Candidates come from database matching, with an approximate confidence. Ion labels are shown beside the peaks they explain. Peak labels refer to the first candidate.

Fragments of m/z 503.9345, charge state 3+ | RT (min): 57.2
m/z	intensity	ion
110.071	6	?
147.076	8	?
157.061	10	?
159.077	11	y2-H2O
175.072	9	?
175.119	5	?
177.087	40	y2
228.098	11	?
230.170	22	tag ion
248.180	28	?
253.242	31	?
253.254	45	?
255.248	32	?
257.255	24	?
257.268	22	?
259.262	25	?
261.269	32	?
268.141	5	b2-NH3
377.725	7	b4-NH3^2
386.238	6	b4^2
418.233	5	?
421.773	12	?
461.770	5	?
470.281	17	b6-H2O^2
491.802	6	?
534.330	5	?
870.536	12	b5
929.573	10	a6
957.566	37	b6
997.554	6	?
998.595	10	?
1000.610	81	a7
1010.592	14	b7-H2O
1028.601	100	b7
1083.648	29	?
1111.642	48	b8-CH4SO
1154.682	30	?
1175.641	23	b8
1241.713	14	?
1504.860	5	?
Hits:
- QREK[TMT6plex]VSAM[Oxidation]ASSA	99%
Modified residues: a TMT 6/10/11-plex tag on K4 and oxidation on M8
Precursor error: -0.2 ppm
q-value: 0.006
Source protein: ZP domain-containing protein (MGAL_10B089244, A0A8B6GJD2)
Residues: 393-404

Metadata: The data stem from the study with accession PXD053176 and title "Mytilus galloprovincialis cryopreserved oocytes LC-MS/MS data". The sample material stems from Mytilus galloprovincialis. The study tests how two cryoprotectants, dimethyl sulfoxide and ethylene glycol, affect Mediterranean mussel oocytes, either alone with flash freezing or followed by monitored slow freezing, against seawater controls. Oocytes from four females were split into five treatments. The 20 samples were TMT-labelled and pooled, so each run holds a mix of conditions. Conditions of this sample: material: oocytes; multiplexed conditions: seawater control, DMSO 1.5 M, ethylene glycol 1.5 M, each cryoprotectant with flash freezing or monitored slow freezing; fraction: 8. The protease here was trypsin. Instrument of acquisition: LTQ Orbitrap Elite.